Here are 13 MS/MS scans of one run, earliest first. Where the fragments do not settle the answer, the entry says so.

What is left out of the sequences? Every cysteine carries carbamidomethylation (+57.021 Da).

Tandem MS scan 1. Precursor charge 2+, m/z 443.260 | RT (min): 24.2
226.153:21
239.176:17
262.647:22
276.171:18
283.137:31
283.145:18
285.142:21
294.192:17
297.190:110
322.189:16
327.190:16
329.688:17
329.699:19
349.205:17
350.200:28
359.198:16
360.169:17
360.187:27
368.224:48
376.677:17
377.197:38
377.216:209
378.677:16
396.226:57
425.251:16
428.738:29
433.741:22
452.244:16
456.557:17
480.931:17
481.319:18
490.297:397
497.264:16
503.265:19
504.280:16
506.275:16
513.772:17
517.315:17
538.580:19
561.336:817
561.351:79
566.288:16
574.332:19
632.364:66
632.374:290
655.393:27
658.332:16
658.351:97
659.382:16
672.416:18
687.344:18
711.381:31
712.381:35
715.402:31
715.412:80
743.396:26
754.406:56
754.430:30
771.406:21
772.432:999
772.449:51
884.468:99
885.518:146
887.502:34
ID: unidentified
Neutral mass: 884.505 Da

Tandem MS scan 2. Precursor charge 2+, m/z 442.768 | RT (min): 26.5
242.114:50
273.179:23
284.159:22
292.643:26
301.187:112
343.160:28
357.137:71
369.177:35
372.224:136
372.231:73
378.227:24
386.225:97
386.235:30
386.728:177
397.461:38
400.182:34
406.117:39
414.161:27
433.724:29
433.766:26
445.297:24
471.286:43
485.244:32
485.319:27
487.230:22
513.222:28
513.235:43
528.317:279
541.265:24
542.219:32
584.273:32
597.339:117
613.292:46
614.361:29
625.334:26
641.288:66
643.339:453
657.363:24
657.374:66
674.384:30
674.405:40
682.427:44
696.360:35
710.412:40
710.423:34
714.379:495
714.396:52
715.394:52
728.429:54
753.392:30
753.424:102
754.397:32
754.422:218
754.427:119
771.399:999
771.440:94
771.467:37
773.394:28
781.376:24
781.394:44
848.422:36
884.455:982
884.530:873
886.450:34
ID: not identified
Neutral mass: 883.521 Da

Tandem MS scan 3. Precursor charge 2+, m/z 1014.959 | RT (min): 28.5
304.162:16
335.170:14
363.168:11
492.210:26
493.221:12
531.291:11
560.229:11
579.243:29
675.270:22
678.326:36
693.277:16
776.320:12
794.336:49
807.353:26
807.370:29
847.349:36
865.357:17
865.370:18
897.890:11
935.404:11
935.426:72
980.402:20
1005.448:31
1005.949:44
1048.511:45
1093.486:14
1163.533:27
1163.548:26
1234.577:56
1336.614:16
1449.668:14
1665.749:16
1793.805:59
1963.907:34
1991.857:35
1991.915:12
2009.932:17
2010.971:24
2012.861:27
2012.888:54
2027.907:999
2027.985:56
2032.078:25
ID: AYGAESNTADLQEM[+15.9949]NIER picked at isotope +1, probable, 90%
Explained intensity: 78% | Neutral mass: 2027.903 Da (M+1 peak)
Marked peaks: 304.162 = y2, 335.170 = a4, 363.168 = b4, 492.210 = b5, 531.291 = y4, 579.243 = b6, 675.270 = b7-H2O, 678.326 = y5, 776.320 = b8-H2O, 794.336 = b8, 807.370 = y6, 865.370 = b9, 935.426 = y7, 980.402 = b10, 1005.448 = precursor-H2O²⁺, 1005.949 = precursor-NH3²⁺, 1048.511 = y8, 1093.486 = b11, 1163.533 = y9, 1234.577 = y10, 1449.668 = y12, 1665.749 = y14, 1793.805 = y16, 2027.907 = precursor

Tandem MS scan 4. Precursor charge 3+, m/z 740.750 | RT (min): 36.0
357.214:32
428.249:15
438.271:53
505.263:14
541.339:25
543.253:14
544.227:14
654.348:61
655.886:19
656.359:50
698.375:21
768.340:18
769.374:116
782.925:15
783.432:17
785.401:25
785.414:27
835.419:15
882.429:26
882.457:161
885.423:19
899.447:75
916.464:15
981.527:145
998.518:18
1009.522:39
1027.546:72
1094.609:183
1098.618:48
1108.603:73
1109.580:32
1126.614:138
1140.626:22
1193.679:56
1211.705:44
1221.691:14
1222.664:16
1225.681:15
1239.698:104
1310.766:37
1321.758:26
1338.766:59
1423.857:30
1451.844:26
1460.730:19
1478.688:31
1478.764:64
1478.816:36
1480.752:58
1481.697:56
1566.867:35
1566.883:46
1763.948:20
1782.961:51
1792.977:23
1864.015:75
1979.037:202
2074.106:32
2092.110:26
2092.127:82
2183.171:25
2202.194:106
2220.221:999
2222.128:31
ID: no confident match
Neutral mass: 2219.228 Da

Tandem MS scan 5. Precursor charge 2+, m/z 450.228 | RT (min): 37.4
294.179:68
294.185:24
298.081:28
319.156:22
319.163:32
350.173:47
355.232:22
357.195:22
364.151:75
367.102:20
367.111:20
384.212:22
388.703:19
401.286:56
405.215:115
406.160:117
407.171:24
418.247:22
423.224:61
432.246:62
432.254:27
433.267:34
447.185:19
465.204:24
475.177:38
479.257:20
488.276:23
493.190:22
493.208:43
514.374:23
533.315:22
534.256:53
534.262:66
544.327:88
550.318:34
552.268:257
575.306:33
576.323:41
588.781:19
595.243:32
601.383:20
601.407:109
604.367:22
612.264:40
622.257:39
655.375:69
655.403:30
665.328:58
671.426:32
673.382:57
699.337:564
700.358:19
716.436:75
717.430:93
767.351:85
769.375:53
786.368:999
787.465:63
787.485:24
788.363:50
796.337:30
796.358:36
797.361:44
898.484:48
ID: IAYEEFK, uncertain, 60%
Neutral mass: 898.441 Da
Marked peaks: 294.179 = y2, 364.151 = internal AYE, 405.215 = y3-H2O, 406.160 = internal EEF, 423.224 = y3, 493.190 = internal AYEE, 534.256 = y4-H2O, 552.268 = y4, 786.368 = y6

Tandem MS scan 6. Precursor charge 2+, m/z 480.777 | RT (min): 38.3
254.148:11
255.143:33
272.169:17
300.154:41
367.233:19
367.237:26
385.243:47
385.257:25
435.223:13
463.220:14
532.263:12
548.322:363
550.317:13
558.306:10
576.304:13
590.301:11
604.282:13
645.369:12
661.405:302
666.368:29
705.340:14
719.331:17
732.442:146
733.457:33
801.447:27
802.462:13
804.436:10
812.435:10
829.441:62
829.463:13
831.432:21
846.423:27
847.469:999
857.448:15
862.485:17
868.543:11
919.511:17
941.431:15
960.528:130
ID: not identified
Neutral mass: 959.539 Da

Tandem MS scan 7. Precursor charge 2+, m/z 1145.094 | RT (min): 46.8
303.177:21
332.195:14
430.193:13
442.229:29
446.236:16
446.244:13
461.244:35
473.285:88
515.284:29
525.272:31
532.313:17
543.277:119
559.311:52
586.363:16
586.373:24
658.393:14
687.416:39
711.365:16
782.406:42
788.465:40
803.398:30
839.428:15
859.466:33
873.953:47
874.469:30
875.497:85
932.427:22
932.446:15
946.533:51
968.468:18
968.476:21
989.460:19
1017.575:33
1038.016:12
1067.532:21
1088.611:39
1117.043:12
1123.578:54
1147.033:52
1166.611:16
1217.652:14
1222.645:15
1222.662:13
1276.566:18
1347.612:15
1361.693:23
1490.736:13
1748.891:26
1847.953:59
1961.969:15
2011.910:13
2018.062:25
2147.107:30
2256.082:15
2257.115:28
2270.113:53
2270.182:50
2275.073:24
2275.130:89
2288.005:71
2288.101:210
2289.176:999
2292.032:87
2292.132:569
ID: not identified
Neutral mass: 2288.173 Da

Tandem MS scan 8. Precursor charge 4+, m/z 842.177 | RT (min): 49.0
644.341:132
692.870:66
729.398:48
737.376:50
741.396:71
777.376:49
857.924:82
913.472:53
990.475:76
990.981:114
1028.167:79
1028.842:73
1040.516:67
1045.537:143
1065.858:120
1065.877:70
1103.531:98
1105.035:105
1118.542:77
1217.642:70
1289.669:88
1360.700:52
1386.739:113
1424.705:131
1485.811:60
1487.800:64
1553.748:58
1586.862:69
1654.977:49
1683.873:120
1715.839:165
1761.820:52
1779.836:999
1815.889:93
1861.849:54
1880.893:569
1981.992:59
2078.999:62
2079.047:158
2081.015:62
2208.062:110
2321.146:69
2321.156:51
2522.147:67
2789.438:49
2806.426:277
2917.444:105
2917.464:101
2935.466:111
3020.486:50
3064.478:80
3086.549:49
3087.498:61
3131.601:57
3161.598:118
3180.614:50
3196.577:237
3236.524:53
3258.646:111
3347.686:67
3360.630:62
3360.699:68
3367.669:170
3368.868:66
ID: no confident match
Neutral mass: 3364.679 Da

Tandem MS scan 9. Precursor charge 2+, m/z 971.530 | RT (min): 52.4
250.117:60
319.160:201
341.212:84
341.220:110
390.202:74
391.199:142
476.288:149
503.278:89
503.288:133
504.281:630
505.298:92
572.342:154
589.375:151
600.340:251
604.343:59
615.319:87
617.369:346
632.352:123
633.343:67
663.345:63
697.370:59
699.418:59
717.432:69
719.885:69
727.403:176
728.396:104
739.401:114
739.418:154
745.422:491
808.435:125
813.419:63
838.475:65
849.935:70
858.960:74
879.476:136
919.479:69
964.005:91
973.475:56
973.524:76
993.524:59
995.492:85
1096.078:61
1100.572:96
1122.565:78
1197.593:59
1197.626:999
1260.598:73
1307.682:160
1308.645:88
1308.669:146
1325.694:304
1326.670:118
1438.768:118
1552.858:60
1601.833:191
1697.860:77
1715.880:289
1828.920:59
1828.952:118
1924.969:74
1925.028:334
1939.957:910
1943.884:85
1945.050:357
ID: no confident match
Neutral mass: 1941.045 Da
Several fragments fit a peptide of similar m/z: LLNYIQPDFVHVLANGK/2 at m/z 971.04, with 341.220 = b3, 504.281 = b4, 617.369 = b5, 745.422 = b6, 1552.858 = b13

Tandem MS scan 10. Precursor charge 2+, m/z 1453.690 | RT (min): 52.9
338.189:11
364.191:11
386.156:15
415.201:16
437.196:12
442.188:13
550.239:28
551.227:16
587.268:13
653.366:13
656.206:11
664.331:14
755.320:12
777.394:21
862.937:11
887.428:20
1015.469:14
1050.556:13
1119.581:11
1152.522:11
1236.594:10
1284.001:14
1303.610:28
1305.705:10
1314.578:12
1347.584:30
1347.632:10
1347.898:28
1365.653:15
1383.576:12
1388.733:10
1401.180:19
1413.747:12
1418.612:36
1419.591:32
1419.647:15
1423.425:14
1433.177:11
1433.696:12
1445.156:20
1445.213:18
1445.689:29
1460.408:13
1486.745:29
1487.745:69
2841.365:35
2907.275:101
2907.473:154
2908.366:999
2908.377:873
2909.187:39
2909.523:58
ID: unassigned
Neutral mass: 2905.365 Da

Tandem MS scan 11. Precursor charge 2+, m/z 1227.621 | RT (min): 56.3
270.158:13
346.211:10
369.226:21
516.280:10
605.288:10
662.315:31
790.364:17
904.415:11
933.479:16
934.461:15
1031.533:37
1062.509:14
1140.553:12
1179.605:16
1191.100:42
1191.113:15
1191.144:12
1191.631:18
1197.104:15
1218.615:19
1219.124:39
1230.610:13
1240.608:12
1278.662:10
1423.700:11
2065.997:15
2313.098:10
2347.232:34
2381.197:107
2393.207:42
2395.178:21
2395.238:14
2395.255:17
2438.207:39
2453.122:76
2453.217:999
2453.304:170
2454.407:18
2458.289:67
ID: no reliable match
Neutral mass: 2453.227 Da
Several fragments fit a peptide of similar m/z: DAAYVAAQNGTIVFVNTLDGSAAGK/2 at m/z 1227.12, with 346.211 = y4, 605.288 = y7, 662.315 = b7, 904.415 = b9, 1179.605 = y12, 1278.662 = y13

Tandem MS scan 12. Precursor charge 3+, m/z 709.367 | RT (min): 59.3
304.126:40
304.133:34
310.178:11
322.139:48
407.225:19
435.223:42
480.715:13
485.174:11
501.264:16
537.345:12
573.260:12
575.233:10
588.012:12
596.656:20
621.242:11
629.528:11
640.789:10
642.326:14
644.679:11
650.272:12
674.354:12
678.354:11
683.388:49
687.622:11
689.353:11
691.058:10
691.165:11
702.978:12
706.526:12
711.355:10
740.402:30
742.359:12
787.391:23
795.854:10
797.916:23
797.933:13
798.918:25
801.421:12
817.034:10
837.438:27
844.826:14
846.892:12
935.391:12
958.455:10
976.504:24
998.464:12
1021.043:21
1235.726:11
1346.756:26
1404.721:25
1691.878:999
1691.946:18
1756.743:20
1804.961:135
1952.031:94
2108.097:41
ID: none found
Neutral mass: 2125.079 Da

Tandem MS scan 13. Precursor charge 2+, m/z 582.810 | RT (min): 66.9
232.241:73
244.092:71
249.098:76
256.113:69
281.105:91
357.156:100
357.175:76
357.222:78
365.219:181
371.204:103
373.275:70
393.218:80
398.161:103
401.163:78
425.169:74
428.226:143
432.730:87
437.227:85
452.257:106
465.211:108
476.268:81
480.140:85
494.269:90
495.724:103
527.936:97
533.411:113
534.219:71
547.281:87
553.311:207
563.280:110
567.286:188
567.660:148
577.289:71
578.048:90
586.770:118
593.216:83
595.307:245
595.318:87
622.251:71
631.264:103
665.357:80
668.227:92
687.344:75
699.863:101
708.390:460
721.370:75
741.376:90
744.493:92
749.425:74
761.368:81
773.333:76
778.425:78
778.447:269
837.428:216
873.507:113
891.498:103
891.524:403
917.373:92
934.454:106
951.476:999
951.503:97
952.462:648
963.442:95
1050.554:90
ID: no peptide assigned
Neutral mass: 1163.605 Da

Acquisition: Taxonomy: Chryseobacterium nematophagum. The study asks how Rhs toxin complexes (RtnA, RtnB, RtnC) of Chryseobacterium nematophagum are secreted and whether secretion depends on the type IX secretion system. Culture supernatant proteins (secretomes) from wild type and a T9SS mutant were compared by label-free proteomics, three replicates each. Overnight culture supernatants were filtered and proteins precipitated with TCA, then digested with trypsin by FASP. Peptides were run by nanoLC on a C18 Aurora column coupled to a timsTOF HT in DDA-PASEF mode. The sample: material: culture supernatant (secreted proteins); time: overnight culture; extract: TCA precipitation. Protein digestion was performed with trypsin. Acquisition instrument: timsTOF HT.